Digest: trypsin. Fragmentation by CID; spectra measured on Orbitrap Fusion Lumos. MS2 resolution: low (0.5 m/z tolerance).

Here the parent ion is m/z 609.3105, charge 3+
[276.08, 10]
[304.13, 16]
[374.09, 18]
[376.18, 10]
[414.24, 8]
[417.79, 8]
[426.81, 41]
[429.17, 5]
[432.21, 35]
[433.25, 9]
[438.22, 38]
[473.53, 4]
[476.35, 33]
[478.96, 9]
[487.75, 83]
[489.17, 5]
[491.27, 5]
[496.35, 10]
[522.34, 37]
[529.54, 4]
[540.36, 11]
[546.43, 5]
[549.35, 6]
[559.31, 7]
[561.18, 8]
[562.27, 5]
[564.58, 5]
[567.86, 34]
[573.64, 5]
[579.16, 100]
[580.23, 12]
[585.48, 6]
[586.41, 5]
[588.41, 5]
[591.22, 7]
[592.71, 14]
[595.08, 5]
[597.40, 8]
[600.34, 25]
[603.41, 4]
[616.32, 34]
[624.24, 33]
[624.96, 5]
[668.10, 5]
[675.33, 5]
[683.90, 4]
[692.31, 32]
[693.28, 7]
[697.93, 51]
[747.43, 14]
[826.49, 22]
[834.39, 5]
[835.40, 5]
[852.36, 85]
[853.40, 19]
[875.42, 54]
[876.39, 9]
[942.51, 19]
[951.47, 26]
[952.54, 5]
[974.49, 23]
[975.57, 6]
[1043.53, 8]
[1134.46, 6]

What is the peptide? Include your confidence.
[TMT6plex]-ALSDMQVC[Carbamidomethyl]LFQER (0.99)

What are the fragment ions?
304.13 -> y2; 414.24 -> b2; 417.79 -> y6-H2O++; 426.81 -> y6++; 429.17 -> b6-H2O++; 432.21 -> y3; 433.25 -> y3 13C; 438.22 -> b6++; 476.35 -> y7++; 478.96 -> b7-H2O++; 487.75 -> b7++; 540.36 -> y8++; 561.18 -> y4-H2O; 567.86 -> b8++; 579.16 -> y4; 580.23 -> y4 13C; 616.32 -> b4; 624.24 -> b9++; 675.33 -> y5-NH3; 692.31 -> y5; 693.28 -> y5 13C; 697.93 -> b10++; 747.43 -> b5; 826.49 -> b12++; 834.39 -> y6-H2O; 852.36 -> y6; 853.40 -> y6 13C; 875.42 -> b6; 876.39 -> b6 13C; 951.47 -> y7; 952.54 -> y7 13C; 974.49 -> b7; 975.57 -> b7 13C; 1134.46 -> b8